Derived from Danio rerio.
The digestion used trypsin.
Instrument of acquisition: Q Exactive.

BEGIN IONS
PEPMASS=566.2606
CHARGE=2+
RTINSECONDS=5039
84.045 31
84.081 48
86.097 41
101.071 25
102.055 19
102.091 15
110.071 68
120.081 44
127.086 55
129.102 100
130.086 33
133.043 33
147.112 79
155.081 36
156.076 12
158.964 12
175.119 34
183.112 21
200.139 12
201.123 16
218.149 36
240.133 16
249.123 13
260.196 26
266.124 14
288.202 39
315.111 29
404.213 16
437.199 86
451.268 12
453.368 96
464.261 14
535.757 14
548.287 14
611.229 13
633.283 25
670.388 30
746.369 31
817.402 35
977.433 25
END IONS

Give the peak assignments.
- 147.112: y1
- 218.149: y2
- 404.213: y4
- 633.283: y6
- 746.369: y7
- 817.402: y8
- 977.433: y9
- 155.081: b2
- 315.111: b3
- 129.102: y1-18
- 130.086: y1-17
- 200.139: y2-18
- 201.123: y2-17
- 127.086: a2
- 84.081: imm(K-17)
- 86.097: imm(L/I)
- 133.043: imm(C(cam))

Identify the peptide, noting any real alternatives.
GPC[Carbamidomethyl]AINDADAK
Match confidence: near certain

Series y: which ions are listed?
y1, y2, y4, y6, y7, y8 and y9.

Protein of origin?
Sodium- and chloride-dependent GABA transporter 3 (slc6a11b, A0AC58GRB1), residues 590 to 600.